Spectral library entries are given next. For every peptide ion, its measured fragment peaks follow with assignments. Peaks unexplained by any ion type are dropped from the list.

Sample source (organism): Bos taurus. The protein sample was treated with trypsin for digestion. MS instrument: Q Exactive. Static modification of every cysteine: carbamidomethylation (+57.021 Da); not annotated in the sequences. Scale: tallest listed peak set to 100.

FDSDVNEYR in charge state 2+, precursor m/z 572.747
84.045 3 <Imm-E-H2O>
102.055 5 <Imm-E>
120.081 100 <Imm-F>
158.092 6 <y1-NH3+>
175.118 22 <y1+>
235.106 15 <a2+>
263.102 14 <b2+>
338.181 21 <y2+>
581.266 16 <y4+>
680.332 22 <y5+>
795.360 9 <y6+>
882.393 29 <y7+>
997.414 14 <y8+>
Certainty: 99%

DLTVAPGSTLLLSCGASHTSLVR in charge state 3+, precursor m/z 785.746
175.118 14 <y1+>
201.123 83 <a2+>
215.138 6 <LT internal>
224.102 6 <PGS-H2O internal>
229.117 34 <b2+>
242.113 11 <PGS internal>
312.154 78 <b3-H2O+>
328.223 3 <TLL internal>
330.164 34 <b3+>
343.161 7 <PGST internal>
411.222 35 <b4-H2O+>
456.244 19 <PGSTL internal>
474.302 6 <y4+>
482.260 6 <b5-H2O+>
569.326 19 <PGSTLL internal>
575.350 10 <y5+>
587.784 9 <y11++>
644.325 7 <y12++>
712.408 12 <y6+>
799.436 19 <y7+>
870.474 6 <y8+>
919.475 9 <y18-H2O++>
927.497 33 <y9+>
928.489 43 <y18++>
964.001 10 <y19++>
1087.527 41 <y10+>
1156.547 7 <y11-H2O+>
1174.559 100 <y11+>
1287.644 77 <y12+>
1400.725 44 <y13+>
1513.807 13 <y14+>
Certainty: 99%